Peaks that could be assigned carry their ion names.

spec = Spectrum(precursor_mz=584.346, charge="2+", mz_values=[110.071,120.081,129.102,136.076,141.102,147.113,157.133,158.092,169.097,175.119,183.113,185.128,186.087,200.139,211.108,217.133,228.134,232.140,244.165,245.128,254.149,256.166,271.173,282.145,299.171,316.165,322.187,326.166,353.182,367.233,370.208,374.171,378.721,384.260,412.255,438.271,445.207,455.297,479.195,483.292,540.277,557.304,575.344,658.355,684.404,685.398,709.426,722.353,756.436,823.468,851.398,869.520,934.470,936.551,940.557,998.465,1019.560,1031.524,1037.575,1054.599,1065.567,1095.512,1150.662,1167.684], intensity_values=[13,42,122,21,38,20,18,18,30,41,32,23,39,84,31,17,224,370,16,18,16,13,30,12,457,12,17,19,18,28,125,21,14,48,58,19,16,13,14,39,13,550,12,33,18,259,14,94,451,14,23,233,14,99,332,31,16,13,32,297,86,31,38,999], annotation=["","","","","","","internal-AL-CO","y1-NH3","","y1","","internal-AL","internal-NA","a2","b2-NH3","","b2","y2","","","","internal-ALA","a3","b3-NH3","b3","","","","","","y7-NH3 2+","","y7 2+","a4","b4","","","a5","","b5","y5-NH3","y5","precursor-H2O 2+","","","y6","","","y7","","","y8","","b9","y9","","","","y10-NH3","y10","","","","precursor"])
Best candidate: INALAKPIDGR [confident, 99%]
Calculated monoisotopic mass: 1166.6772 Da
Intensity explained: 84%
Bond coverage: 8 of 10
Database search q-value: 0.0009
Observed mass: 1166.677 Da
Specificity: one end was not made by the enzyme
Residues the ladder does not order: P7-D9

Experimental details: The specimen is from Nicotiana benthamiana. Recorded for this sample: material: leaf nuclear fractions and isolated Cajal bodies; extract: fluorescence-activated sorted nuclei and particles, crosslink reversed; method: label-free, Orbitrap Exploris 480, top20 HCD; pooled peak list. Cleaved with trypsin. Where isotope peaks gave a fragment's charge, it was converted to its singly charged m/z.